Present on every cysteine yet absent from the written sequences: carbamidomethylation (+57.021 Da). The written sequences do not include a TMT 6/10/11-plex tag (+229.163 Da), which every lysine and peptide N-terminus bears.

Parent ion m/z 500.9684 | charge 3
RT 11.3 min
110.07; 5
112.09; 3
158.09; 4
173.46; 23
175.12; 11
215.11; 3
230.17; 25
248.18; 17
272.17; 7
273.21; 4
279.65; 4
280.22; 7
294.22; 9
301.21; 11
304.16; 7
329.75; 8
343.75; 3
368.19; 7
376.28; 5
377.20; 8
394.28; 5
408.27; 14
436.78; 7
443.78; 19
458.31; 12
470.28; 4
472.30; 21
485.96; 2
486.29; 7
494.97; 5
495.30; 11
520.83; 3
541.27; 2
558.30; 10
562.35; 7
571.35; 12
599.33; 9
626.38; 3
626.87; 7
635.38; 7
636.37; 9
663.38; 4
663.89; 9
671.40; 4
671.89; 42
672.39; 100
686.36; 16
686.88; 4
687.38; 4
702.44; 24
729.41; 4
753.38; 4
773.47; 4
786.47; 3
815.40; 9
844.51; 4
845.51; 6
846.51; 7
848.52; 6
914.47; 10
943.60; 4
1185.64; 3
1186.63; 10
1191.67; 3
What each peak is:
175.12 y(1)
558.30 y(5)
279.65 y(5)^2
686.36 y(7)
815.40 y(8)
914.47 y(9)
294.22 b(1)^2
343.75 b(2)^2
408.27 b(3)^2
436.78 b(4)^2
943.60 b(5)
472.30 b(5)^2
520.83 b(6)^2
571.35 b(7)^2
635.38 b(8)^2
663.89 b(9)^2
158.09 y(1)-17
215.11 y(2)-17
541.27 y(5)-17
562.35 b(7)-18^2
626.38 b(8)-18^2
626.87 b(8)-17^2
494.97 p-18^3
112.09 imm(R-17)
230.17 cleaved tag
Sequences that fit:
* KVEGAPTQGR, 0.99
Modified residues: only the fixed ones
Calculated mass: 1499.8826 Da
Matched intensity: 33%
Cleavages seen: 9 of 9
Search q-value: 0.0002
Protein's organism: Homo sapiens
Neutral mass: 1499.883 Da
Stretches of unproven order: none

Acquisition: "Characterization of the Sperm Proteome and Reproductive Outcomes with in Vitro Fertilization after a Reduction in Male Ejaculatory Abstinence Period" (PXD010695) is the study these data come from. The sample was prepared from Homo sapiens. Sample conditions: material: sperm from semen; clinical group: normal. Protease used: trypsin. MS2 spectra: HCD, acquired on Orbitrap Fusion.